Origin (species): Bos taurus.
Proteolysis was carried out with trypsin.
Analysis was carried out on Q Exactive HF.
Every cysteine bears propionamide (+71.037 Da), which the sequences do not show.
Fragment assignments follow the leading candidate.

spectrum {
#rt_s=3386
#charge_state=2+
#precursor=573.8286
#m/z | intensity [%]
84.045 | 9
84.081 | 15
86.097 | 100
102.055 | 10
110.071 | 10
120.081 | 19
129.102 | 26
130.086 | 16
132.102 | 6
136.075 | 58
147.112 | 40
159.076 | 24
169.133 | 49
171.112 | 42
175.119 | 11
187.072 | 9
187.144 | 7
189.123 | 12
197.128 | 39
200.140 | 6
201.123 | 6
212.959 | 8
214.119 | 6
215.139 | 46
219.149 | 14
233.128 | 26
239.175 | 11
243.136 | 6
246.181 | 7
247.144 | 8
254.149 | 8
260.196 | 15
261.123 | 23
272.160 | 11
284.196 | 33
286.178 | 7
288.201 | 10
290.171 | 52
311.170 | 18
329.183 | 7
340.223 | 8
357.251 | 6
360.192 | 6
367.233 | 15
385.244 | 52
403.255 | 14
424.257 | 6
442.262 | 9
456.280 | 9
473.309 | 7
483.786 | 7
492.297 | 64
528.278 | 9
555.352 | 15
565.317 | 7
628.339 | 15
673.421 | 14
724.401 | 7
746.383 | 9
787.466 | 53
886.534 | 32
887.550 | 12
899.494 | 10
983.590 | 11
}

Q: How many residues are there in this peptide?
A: Its length is 10 residues.

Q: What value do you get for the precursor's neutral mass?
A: (m/z − 1.00728) × 2 = 1145.643 Da.

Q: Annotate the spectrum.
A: L/I immonium at 86.097, y9++ at 492.297, Y immonium at 136.075, y7 at 787.466, y1 at 147.112, y8 at 886.534, y1-H2O at 129.102, a2 at 233.128, b2 at 261.123, internal-PVN at 311.170, y1-NH3 at 130.086, K-NH3 immonium at 84.081, y2 at 260.196, y6 at 673.421, y9 at 983.590, y4-NH3 at 456.280, y4 at 473.309, precursor-NH3++ at 565.317, y9-NH3++ at 483.786, b3 at 360.192

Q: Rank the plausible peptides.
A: YPVNSINVLK 99%

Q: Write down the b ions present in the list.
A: b2 and b3.